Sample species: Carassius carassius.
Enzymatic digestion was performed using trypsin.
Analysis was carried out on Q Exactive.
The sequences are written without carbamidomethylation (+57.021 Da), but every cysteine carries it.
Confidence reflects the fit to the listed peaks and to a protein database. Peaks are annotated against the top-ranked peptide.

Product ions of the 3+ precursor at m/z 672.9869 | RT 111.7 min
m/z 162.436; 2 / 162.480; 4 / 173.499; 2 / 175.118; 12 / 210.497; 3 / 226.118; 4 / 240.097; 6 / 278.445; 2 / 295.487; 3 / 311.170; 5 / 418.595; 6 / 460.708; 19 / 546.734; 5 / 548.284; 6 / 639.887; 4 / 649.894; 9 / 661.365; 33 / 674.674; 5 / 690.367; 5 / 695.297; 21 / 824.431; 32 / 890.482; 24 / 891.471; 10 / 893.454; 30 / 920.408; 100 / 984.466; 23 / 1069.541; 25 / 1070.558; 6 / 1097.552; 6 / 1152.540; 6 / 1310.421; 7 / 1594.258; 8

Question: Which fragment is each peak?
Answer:
175.118 y1
226.118 internal-PQ
460.708 y7++
548.284 b4
661.365 b5
695.297 y5
824.431 b6
920.408 y7
984.466 b7

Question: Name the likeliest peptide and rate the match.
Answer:
1) RLYDLYCLPQFEEDR: 99%